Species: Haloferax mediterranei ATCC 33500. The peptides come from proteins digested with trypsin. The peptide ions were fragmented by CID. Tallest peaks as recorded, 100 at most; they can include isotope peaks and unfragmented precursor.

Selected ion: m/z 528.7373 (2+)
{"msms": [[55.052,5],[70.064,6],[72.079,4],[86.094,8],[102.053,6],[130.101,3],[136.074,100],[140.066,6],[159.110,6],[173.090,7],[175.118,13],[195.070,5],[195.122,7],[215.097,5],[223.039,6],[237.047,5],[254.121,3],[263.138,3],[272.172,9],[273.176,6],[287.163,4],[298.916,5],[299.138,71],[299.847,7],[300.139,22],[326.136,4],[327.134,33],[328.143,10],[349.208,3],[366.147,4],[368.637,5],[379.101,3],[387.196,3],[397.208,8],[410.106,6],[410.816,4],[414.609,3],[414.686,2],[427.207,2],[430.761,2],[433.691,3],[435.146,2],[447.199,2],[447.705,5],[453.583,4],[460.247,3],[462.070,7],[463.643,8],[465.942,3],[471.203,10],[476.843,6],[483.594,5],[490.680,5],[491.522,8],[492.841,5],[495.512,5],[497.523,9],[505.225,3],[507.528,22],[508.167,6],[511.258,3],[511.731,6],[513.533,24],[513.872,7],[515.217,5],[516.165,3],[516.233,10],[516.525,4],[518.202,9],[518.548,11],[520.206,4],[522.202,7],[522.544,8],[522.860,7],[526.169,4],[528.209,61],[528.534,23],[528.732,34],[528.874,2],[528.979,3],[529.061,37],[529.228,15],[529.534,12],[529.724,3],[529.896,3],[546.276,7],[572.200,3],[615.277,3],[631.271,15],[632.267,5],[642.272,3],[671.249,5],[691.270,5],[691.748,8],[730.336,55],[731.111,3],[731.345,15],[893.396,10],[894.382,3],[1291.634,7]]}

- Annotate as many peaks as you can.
  y2 +RP at 272.17, y3 +D at 387.20, y4 +E at 516.23, y5 +D at 631.27, y6 +V at 730.34, y7 +Y at 893.40, y7 2+ at 447.20, b2 +YY at 327.13, b7 2+ at 471.20, a2 at 299.14, p 2+ at 528.73, internal-YV at 263.14, imm P at 70.06, imm V at 72.08, imm Y at 136.07, a2 isotope at 300.14, y6 isotope at 731.35

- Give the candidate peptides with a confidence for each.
  YYVDEDRP (99%)

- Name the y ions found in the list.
  y2, y3, y4, y5, y6 and y7.